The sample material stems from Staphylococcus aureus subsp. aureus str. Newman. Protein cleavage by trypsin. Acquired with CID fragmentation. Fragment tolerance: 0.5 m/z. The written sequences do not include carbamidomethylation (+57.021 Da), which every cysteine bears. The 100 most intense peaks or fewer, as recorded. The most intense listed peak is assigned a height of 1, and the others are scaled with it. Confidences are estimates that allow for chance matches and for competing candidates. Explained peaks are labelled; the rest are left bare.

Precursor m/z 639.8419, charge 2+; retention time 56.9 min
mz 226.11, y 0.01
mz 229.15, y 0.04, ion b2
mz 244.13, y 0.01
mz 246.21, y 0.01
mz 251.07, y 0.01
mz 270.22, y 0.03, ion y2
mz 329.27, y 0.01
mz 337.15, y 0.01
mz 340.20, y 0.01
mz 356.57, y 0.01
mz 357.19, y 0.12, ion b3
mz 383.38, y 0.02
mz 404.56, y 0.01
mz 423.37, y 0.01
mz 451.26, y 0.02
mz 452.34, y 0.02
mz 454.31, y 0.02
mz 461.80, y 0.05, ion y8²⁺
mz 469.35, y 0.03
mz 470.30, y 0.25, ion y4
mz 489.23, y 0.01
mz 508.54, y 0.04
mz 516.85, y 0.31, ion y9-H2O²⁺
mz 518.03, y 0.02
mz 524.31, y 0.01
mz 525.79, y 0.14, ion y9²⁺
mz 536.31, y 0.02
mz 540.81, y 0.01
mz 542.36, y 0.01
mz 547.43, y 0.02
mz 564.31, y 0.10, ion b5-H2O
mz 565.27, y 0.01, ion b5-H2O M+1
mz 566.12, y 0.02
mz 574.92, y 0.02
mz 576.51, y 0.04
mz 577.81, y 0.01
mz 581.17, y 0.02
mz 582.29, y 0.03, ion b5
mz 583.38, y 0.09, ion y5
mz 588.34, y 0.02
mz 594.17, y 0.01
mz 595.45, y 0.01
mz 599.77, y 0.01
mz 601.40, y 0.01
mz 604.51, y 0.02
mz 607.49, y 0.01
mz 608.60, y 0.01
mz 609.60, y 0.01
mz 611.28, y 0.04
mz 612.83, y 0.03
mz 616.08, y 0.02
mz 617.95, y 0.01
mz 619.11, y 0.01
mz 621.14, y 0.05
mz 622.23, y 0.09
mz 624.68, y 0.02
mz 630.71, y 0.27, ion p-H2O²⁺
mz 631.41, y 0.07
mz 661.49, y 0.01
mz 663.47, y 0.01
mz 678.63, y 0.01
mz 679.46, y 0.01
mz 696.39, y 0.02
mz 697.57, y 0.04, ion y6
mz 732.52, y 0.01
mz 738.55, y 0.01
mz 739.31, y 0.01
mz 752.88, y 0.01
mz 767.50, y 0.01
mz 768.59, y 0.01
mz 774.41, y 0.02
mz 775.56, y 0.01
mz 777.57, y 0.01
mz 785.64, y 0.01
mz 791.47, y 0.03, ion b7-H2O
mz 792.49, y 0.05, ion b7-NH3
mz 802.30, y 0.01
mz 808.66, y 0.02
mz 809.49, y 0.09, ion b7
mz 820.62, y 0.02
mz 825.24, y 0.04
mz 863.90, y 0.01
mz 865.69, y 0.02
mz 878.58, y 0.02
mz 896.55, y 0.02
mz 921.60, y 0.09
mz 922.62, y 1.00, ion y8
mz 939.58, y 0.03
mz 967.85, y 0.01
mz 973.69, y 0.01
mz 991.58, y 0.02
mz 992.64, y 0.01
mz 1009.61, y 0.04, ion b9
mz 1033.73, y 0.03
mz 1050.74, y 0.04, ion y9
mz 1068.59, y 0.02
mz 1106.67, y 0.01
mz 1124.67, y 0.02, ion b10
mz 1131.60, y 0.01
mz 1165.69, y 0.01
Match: LDQPQNISIDK[+8.0142]
Assignment confidence: high, 99%
PTMs: a heavy SILAC label on K11; Elemental formula: C48[13C]6H91N13[15N]2O20; Calculated monoisotopic mass: 1277.6707 Da; Precursor mass error: -1.1 ppm; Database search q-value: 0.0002; Measured neutral mass: 1277.669 Da; Residues the ladder does not order: L1-D2, P4-Q5, S8-I9